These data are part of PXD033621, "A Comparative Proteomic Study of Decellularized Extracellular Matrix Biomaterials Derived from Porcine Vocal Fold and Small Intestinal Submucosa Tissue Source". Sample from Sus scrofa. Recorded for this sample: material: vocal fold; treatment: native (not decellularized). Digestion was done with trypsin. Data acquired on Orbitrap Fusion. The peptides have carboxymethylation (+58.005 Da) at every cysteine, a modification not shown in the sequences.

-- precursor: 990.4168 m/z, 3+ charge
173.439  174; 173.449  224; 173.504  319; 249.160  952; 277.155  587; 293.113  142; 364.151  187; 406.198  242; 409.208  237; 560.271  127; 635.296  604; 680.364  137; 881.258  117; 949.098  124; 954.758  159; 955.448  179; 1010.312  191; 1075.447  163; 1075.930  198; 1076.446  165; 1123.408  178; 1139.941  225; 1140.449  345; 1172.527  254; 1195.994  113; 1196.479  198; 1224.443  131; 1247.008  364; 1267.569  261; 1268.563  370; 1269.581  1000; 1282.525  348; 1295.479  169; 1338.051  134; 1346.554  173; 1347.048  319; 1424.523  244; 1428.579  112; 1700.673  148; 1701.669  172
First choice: IYEATLEDCCAKEDPPACYATVFDK
Certainty: uncertain, 45%
Other contenders: LYEATLEDCCAKEDPPACYATVFDK, uncertain, 45%
These differ only by I and L, which have the same mass.
What each peak is (first sequence):
| m/z | ion |
|---|---|
| 249.160 | a2 |
| 277.155 | b2 |
| 293.113 | YE internal |
| 364.151 | YEA internal |
| 406.198 | b3 |
| 409.208 | y3 |
| 560.271 | b5-H2O |
| 635.296 | y11++ |
| 680.364 | y6 |
| 1139.941 | y19++ |
| 1140.449 | y19++ iso1 |
| 1172.527 | y10 |
| 1196.479 | y20++ |
| 1247.008 | y21++ |
| 1269.581 | y11 |
| 1282.525 | y22++ |
| 1338.051 | y23-H2O++ |
| 1347.048 | y23++ |
| 1428.579 | y24++ |
| 1700.673 | b14 |
| 1701.669 | b14 iso1 |